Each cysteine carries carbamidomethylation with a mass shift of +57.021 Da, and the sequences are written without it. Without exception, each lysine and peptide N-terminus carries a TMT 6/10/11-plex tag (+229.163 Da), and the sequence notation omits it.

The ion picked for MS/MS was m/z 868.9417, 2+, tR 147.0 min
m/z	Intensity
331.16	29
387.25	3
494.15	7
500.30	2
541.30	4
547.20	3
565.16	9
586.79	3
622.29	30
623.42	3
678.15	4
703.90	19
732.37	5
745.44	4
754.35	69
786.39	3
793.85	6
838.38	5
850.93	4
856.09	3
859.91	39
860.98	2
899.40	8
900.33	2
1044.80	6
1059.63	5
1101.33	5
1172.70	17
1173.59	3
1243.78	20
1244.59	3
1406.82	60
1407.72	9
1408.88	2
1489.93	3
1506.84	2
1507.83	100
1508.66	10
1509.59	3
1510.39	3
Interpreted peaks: 331.16 -> y3, 494.15 -> y4, 547.20 -> y5-H2O, 565.16 -> y5, 678.15 -> y6, 786.39 -> b5, 838.38 -> y7, 859.91 -> precursor-H2O++, 899.40 -> b6, 900.33 -> b6 isotope, 1059.63 -> b7, 1172.70 -> b8, 1173.59 -> b8 isotope, 1243.78 -> b9, 1244.59 -> b9 isotope, 1406.82 -> b10, 1407.72 -> b10 isotope, 1489.93 -> b11-H2O, 1507.83 -> b11, 1508.66 -> b11 isotope
Proposed peptide: LNDDVLCLAYTPN (near certain)
Matched intensity: 65%; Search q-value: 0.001; From protein: U3 small nucleolar RNA-associated protein 12 (PAPYR_6107, A0ABQ8UIC0); Position in protein: 850-862; Species: Paratrimastix pyriformis; Order not shown by the fragments: L1-V5, P12-N13

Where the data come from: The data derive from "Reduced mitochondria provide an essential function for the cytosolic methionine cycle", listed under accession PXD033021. The biological material was derived from Paratrimastix pyriformis. Enzyme used for proteolysis: trypsin. Peptides were fragmented with CID and the spectra were recorded on Orbitrap Fusion. Fragments were measured at unit resolution, so match them within 0.5 m/z.